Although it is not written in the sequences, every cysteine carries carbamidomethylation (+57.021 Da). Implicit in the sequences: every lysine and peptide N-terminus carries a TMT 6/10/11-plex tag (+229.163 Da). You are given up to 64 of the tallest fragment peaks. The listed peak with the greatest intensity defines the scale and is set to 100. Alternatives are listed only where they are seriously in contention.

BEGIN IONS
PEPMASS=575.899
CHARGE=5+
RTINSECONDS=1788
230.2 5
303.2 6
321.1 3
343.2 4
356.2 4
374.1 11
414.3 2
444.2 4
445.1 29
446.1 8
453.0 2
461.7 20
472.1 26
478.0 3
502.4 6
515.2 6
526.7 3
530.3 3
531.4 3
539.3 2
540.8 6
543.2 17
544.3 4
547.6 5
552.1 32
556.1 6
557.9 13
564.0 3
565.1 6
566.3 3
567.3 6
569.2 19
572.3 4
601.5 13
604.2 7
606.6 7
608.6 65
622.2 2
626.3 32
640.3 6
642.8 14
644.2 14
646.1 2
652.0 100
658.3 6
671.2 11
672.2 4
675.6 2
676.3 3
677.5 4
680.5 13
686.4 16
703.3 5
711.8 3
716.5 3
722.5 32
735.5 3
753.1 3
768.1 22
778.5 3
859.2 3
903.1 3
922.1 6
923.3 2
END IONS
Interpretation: ASGPEACRPESPQKPGGHEAAGAR (0.99)
Mods: only the fixed ones
Elemental formula: C114[13C]8H197N37[15N]2O39S
Backbone bonds with an ion: 7 of 23
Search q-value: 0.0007
Peak identities: 303.2: y3; 374.1: y4; 445.1: y5 or b3; 461.7: y10^2+; 556.1: y6-H2O; 569.2: b9-H2O^2+; 642.8: b10^2+; 652.0: b14^3+; 671.2: b5; 672.2: b5 isotope; 686.4: b11^2+; 722.5: b17^3+; 768.1: y8 or b18^3+

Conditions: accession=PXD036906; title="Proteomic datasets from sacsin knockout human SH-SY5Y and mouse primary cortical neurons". Organism of origin: Mus musculus. The protease here was trypsin. Spectra were acquired by CID fragmentation. Fragment m/z values are accurate only to about 0.5.